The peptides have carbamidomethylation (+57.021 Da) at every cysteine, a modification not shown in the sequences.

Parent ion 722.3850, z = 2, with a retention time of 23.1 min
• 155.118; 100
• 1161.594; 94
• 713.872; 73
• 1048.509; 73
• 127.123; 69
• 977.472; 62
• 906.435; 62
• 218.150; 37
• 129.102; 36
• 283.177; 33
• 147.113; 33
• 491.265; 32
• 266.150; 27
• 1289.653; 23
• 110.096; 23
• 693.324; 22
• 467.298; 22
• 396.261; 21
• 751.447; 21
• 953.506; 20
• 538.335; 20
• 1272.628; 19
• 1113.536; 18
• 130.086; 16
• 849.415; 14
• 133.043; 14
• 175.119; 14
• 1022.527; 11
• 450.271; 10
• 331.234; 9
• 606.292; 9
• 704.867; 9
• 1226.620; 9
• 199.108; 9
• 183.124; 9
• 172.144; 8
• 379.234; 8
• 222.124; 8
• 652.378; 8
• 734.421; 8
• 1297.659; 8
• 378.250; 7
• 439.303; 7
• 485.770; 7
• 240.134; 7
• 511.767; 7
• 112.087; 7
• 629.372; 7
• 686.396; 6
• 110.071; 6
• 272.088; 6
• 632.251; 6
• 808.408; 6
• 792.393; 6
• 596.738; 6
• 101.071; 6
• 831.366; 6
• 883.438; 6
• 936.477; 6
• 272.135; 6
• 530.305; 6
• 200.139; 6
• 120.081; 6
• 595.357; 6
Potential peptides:
1) [Delta:H(2)C(2)]-KQLAAGGVSDCLAK | good
Calculated monoisotopic mass: 1442.7551 Da; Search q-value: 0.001; Species: Mus musculus
Fragment annotation: Q immonium (101.07) | a1 (127.12) | y1-H2O (129.10) | y1-NH3 (130.09) | C(cam) immonium (133.04) | y1 (147.11) | b1 (155.12) | y2-H2O (200.14) | y2 (218.15) | b2-NH3 (266.15) | b2 (283.18) | y3 (331.23) | b3-H2O (378.25) | b3-NH3 (379.23) | b3 (396.26) | a4 (439.30) | b4-NH3 (450.27) | b4 (467.30) | y4 (491.27) | b5 (538.34) | b6 (595.36) | y5 (606.29) | b7 (652.38) | y6 (693.32) | prec-NH3(2+) (713.87) | b8-NH3 (734.42) | b8 (751.45) | y7 (792.39) | y8 (849.42) | y9 (906.44) | b10-NH3 (936.48) | b10 (953.51) | y10 (977.47) | y11 (1048.51) | b11 (1113.54) | y12 (1161.59) | b12 (1226.62) | y13-NH3 (1272.63) | y13 (1289.65) | b13 (1297.66)

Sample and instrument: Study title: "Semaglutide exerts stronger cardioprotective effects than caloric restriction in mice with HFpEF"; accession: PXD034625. The sample derives from Mus musculus. Conditions of this sample: material: blood plasma. Digestion of the proteins employed trypsin. Fragmentation by HCD.